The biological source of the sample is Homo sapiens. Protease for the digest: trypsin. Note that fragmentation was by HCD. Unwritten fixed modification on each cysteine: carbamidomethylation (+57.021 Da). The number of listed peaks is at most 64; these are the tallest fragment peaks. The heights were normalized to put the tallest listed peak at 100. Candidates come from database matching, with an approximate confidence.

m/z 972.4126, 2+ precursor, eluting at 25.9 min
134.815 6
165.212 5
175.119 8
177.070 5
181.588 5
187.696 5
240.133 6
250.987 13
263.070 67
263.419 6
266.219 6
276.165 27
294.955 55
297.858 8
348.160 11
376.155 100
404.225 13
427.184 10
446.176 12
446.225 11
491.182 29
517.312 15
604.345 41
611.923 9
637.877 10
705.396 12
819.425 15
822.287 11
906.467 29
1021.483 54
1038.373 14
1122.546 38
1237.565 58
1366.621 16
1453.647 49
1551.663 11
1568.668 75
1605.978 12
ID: M[Oxidation]DIDSEDTDSNTSLQTR (prob. 0.99)
Error: +2.3 ppm | Explained intensity: 80% | Protein's organism: Homo sapiens | Measured neutral mass: 1942.811 Da
Peak identities: 175.119 is y1+, 263.070 is b2+, 276.165 is y2+, 348.160 is a3+, 376.155 is b3+, 404.225 is y3+, 427.184 is b4-CH4SO+, 491.182 is b4+, 517.312 is y4+, 604.345 is y5+, 705.396 is y6+, 819.425 is y7+, 822.287 is b7+, 906.467 is y8+, 1021.483 is y9+, 1038.373 is b9+, 1122.546 is y10+, 1237.565 is y11+, 1366.621 is y12+, 1453.647 is y13+, 1551.663 is y14-NH3+, 1568.668 is y14+